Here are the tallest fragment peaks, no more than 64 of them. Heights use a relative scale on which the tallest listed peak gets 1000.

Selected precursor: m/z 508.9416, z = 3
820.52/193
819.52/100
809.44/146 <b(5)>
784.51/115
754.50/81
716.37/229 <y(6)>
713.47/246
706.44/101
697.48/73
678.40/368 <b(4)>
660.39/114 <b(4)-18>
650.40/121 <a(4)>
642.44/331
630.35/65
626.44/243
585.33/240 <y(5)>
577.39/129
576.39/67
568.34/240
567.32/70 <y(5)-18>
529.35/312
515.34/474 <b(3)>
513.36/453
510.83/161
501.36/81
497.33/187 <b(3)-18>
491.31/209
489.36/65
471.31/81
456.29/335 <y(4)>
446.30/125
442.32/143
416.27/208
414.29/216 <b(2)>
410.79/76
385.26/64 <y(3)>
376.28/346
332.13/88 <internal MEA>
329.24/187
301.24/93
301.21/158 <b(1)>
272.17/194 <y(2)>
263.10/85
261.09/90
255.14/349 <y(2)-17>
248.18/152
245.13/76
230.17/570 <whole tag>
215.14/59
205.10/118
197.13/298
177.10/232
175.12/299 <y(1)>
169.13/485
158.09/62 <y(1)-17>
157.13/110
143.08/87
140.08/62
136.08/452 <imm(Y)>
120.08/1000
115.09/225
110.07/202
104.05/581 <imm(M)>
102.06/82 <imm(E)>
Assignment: [TMT6plex]-ALTYMMEALPR
Match probability: 99%
Lower-ranked matches: n/a
Modifications: a TMT 6/10/11-plex tag on the N-terminus
Chemical formula: C65[13C]4H114N15[15N]O18S2
Precursor mass error: -0.9 ppm
Explained intensity: 41%
Protein: E3 ubiquitin-protein ligase TRIP12 (Trip12, G5E870)
Organism: Mus musculus

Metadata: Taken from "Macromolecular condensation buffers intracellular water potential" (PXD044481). In terms of species, the sample is from Mus musculus. Experimental condition: material: primary lung fibroblasts; tmt channels: control, hypoosmotic, hyperosmotic, low temperature, high temperature (duplicates) mixed in one run. The proteins were cleaved with trypsin. Spectra were acquired by HCD fragmentation; the instrument was Q Exactive.